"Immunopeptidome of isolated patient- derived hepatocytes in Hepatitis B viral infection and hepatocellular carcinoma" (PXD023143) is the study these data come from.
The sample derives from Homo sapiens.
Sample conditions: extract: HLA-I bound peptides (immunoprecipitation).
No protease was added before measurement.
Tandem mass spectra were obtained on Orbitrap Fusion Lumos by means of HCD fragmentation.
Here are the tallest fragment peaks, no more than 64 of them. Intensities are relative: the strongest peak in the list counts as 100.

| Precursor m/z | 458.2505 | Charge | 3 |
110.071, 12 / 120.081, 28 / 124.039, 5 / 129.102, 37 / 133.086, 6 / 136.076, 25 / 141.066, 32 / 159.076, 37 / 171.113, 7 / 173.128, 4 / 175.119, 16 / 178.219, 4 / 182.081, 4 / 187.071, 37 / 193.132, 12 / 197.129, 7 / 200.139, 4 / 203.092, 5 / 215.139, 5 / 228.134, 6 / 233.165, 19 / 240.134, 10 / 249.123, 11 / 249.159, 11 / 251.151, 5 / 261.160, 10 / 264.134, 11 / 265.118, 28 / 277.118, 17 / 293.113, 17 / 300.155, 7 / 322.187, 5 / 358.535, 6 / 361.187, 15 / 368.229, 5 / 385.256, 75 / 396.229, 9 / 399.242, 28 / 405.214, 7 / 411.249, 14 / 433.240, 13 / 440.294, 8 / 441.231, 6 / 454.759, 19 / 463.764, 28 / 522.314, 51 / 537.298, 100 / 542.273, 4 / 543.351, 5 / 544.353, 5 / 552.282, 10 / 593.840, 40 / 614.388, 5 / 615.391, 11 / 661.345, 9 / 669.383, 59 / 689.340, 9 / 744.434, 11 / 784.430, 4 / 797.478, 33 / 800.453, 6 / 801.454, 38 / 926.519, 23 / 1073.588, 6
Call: GEIFEKFHPIR (prob. 99%)
Mass error: -0.2 ppm
Share of listed intensity explained: 64%
Bond coverage: 8 of 10
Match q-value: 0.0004
Protein match: NADH dehydrogenase [ubiquinone] 1 subunit C2 (NDUFC2, O95298)
Location: 109-119
Observed mass: 1371.730 Da
Order not fixed by the main ion series: G1-E2, P9-I10
Marked peaks: y8++ = 537.298, y3 = 385.256, y5 = 669.383, y4 = 522.314, y9++ = 593.840, a2 = 159.076, b2 = 187.071, y6 = 797.478, y6++ = 399.242, immonium F = 120.081, y7++ = 463.764, y7 = 926.519, internal-IF-CO = 233.165, y7-H2O++ = 454.759, internal-FE = 277.118, y1 = 175.119, immonium H = 110.071, y3++ = 193.132, internal-FE-CO = 249.123, internal-IF = 261.160, internal-FEKF = 552.282, y9+++ = 396.229, b3 = 300.155, internal-FEK = 405.214, y8+++ = 358.535, y8 = 1073.588, y3-NH3 = 368.229, internal-EKFH = 542.273